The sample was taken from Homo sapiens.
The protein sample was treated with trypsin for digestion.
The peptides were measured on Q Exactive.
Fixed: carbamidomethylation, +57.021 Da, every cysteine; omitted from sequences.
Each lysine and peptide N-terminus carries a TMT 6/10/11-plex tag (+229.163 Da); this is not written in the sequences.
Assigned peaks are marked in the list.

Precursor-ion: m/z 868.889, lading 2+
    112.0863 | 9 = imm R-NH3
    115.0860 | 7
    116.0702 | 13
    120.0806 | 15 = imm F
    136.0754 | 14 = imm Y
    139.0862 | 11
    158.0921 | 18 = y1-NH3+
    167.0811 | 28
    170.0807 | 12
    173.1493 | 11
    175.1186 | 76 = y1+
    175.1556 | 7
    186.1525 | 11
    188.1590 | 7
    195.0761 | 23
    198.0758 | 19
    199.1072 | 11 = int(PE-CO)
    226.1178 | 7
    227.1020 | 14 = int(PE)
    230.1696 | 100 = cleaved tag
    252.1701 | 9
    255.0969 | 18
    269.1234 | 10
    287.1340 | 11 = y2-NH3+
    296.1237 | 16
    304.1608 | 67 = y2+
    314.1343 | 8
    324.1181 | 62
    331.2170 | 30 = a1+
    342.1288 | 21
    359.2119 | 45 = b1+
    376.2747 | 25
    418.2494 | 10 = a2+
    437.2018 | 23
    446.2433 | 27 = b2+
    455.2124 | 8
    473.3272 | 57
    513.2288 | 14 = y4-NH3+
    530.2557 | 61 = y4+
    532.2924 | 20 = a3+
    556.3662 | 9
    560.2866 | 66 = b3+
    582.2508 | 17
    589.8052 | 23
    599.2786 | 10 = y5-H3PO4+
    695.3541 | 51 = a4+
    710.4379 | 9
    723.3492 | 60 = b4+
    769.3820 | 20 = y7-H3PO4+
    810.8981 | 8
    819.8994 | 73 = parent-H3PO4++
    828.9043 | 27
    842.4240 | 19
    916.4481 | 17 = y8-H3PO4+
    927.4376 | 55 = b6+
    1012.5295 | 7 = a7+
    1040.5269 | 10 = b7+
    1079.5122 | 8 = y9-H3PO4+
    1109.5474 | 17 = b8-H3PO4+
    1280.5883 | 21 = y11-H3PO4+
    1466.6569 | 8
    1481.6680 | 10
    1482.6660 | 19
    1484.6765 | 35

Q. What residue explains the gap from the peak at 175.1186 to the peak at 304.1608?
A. It works out to 129.0422, which fits glutamate (E) (residue mass 129.0426).

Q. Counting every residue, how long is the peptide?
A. Its length is 12 residues.

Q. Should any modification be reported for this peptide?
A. Yes; phosphorylation on S8.

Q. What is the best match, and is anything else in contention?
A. ESNYFGLS[Phospho]PEER [very high]

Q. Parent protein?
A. OTU domain-containing protein 4 (OTUD4, Q01804), residues 436 to 447.

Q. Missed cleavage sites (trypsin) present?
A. None present.